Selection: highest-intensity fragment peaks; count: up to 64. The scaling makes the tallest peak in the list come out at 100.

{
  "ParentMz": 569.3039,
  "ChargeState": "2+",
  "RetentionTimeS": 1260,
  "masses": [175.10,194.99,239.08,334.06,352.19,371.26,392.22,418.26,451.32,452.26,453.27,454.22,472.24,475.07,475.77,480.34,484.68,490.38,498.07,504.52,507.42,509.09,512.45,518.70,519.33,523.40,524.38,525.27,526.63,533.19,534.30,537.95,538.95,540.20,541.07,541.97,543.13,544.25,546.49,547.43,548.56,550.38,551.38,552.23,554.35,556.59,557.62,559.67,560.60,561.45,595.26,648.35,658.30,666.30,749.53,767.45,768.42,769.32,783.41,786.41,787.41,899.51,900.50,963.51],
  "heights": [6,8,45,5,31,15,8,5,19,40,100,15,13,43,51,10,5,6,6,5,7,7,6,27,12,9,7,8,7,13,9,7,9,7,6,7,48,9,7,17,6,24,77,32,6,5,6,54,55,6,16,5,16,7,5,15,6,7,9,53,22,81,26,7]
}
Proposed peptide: THLQDATPVR
Chance of being right: 99%
Alternatives: none found
Theoretical neutral mass: 1136.5938 Da; Mass error: -0.5 ppm; Matched intensity: 46%; Cleavages seen: 8 of 9; Source protein: Fumarate hydratase class II (fumC, A0A8T5CSQ5); Position in protein: 188-197; Taxon: Haloferax volcanii
Peak labels:
- 175.10: y1
- 371.26: y3
- 472.24: y4
- 543.13: y5
- 658.30: y6
- 786.41: y7
- 899.51: y8
- 518.70: y9++
- 239.08: b2
- 352.19: b3
- 480.34: b4
- 595.26: b5
- 666.30: b6
- 767.45: b7
- 963.51: b9
- 525.27: y5-H2O
- 769.32: y7-NH3
- 648.35: b6-H2O
- 452.26: a4
- 560.60: parent-H2O++
- 544.25: y5 isotope
- 787.41: y7 isotope
- 900.50: y8 isotope

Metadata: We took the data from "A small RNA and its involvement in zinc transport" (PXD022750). Sample organism: Haloferax volcanii. Conditions of this sample: strain: H66; genotype: wild type; material: cells; extract: cytosolic fraction; medium: Hv-Ca medium with uracil; time: exponential phase (OD650 0.6-0.74). Digested with trypsin. Fragmentation was carried out by CID, with LTQ Orbitrap Velos as the instrument. Expect fragment mass errors of up to 0.5 m/z.